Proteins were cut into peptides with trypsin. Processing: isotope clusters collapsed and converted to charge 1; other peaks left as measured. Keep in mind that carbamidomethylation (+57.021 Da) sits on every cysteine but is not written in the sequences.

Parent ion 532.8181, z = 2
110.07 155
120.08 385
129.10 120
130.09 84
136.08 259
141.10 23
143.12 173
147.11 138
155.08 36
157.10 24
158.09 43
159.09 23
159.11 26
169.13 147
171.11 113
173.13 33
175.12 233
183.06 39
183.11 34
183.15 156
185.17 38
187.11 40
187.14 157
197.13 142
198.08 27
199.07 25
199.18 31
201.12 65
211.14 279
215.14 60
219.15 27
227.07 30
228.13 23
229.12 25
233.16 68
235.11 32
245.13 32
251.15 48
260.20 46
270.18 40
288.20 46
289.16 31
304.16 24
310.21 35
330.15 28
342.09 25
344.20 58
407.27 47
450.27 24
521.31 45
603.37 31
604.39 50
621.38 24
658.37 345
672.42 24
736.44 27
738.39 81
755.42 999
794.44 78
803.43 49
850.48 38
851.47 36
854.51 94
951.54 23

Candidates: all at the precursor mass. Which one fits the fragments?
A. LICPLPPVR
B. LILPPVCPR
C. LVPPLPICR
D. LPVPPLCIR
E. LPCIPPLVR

Best fit: D
b and y ions matched: 2 for A, 2 for B, 6 for C, 8 for D and 4 for E.

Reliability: 99%
Annotation: 158.09 y(1)-NH3, 169.13 int PV-CO, 175.12 y(1), 183.15 a(2), 197.13 int PV, 211.14 b(2), 288.20 y(2), 310.21 b(3), 407.27 b(4), 658.37 y(5), 738.39 y(6)-NH3, 755.42 y(6), 951.54 y(8)